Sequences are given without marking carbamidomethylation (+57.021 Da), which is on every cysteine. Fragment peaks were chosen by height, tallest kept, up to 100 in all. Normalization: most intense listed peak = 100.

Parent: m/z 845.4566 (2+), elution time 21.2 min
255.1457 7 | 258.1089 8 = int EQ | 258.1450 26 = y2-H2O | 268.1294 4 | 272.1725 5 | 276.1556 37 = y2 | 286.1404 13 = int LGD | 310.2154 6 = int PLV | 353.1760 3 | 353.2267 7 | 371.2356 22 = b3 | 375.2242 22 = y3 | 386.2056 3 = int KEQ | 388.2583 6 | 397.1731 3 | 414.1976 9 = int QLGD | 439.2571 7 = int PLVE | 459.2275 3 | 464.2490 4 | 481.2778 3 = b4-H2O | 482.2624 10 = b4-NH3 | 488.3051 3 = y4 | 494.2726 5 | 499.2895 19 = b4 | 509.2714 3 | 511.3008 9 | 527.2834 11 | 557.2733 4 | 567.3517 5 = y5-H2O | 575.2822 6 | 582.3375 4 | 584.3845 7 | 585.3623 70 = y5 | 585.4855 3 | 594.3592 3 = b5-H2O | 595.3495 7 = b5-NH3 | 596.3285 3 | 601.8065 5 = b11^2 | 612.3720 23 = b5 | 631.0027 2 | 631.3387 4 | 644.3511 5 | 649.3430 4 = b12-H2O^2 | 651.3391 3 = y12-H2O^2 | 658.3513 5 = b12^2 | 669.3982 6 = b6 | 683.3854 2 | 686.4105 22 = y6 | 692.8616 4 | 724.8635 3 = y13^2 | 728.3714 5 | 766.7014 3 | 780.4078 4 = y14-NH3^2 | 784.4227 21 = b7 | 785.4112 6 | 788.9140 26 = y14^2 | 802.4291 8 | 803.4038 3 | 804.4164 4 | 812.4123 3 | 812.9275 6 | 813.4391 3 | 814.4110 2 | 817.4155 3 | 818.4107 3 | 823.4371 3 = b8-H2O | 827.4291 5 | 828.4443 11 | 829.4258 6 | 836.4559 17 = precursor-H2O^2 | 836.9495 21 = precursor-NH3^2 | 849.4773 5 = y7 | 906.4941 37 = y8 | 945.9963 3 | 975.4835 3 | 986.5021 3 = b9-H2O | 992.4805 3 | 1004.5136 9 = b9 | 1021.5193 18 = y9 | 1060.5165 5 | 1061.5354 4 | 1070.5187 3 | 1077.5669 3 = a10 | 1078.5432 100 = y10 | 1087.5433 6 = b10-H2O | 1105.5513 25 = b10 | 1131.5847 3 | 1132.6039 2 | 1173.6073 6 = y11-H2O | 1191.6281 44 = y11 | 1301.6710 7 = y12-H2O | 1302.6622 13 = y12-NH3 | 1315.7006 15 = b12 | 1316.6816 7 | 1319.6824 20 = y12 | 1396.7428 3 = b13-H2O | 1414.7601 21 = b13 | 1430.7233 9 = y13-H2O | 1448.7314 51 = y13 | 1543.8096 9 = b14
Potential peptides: {"LKEQLGDGYTPLVEK": 0.99}
Mods: none | Formula: C76H124N18O25 | Theoretical neutral mass: 1688.8985 Da | Error: +0.1 ppm | Explained intensity: 79% | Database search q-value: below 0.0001 | From protein: Polyribonucleotide nucleotidyltransferase (pnp, Q1DAM1) | Location: 278-292 | Observed mass: 1688.899 Da | Stretches of unproven order: none

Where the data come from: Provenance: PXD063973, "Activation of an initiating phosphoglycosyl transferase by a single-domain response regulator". Sampled organism(s): Myxococcus xanthus DK 1622. Cells grown exponentially in 1% CTT broth; whole-cell SLS lysis, trypsin digest and DIA, or biotin labelling, streptavidin pull-down and on-bead digest with DDA; nanoLC C18, Orbitrap Exploris 480, HCD. The proteins had been digested by trypsin. The measurements used Orbitrap Exploris 480 as the mass spectrometer and HCD for fragmentation.